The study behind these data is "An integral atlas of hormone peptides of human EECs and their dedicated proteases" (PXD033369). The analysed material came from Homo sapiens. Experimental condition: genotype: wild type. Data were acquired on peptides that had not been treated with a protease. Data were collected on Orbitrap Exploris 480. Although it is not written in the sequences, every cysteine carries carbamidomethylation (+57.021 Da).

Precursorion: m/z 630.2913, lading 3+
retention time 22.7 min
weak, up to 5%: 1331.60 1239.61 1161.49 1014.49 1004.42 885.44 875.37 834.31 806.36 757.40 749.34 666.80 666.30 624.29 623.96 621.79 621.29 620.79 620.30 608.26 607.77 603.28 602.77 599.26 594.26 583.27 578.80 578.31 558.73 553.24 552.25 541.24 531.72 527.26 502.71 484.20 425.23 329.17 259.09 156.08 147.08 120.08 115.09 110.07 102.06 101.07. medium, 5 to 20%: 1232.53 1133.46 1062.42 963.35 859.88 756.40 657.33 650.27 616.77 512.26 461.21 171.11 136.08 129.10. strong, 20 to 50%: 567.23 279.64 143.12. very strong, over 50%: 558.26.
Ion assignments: y8 at 1062.42 | y9 +A at 1133.46 | y10 +V at 1232.53 | y11 +V at 1331.60 | b5 at 558.26 | b5(2+) at 279.64 | b6 +V at 657.33 | b6(2+) at 329.17 | b7 +V at 756.40 | b5-NH3 at 541.24 | prec-H2O(3+) at 624.29 | VA-CO internal at 143.12 | VA internal at 171.11 | immonium Q at 101.07 | immonium F at 120.08
What it could be:
* TGQDRVVALVDM(ox)DCFF: 0.90
PTMs: oxidation on M12
Theoretical neutral mass: 1887.8495 Da
Precursor mass error: +1.3 ppm
Intensity explained: 56%
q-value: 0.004
Taxon: Homo sapiens
Order not shown by the fragments: T1-R5, L9-F16